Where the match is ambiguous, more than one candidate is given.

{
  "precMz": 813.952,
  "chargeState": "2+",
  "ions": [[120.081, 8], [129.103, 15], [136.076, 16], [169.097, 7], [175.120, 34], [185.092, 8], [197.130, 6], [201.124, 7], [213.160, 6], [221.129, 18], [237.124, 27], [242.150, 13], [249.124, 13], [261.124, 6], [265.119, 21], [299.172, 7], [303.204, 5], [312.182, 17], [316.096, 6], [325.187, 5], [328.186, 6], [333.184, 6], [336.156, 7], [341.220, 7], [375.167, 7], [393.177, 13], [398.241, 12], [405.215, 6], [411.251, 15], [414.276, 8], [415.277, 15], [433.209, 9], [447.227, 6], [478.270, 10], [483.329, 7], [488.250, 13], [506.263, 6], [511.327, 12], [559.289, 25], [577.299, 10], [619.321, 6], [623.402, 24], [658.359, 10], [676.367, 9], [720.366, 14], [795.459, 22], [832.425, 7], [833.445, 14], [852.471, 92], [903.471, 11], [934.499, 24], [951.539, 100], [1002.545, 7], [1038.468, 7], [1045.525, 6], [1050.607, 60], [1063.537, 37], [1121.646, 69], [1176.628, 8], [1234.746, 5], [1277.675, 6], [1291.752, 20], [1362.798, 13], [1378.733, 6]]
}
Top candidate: TYAGLAVVGGDLVVHR
ID confidence: near certain
Molecular formula: C73H119N21O21
Theoretical neutral mass: 1625.8889 Da
Share of listed intensity explained: 66%
Protein: Neutral metalloproteinase (SRIMR7_42470, A0ABY3ZET9)
Position in protein: 84-99
Precursor neutral mass: 1625.889 Da
Order taken from the database: T1-Y2, G10-D11, L12-V13
Peak identities:
y1 175.12
y2 312.18
y3 411.25
y5 623.40
y7 795.46
y8 852.47
y9 951.54
y10 1050.61
y11 1121.65
y13 1291.75
y14 1362.80
b2 265.12
b3 336.16
b4 393.18
b5 506.26
b6 577.30
b7 676.37
b4-H2O 375.17
b5-H2O 488.25
b6-H2O 559.29
b7-H2O 658.36
a2 237.12
a5 478.27
int. LV 213.16
int. AGL 242.15
int. DLV 328.19
int. GLAV 341.22
int. YAGL 405.22
Y immonium 136.08

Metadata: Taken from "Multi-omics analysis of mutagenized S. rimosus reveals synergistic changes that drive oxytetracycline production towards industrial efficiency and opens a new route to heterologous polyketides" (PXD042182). Species: Streptomyces rimosus subsp. rimosus. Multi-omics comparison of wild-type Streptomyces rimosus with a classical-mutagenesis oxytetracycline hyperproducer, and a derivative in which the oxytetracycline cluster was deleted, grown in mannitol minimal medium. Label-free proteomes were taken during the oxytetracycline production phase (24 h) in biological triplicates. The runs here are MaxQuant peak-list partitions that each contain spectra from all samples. Experimental condition: material: cells. The proteins were cleaved with trypsin. Instrument = Q Exactive HF. Charge deconvolution was applied to those fragments whose charge was readable.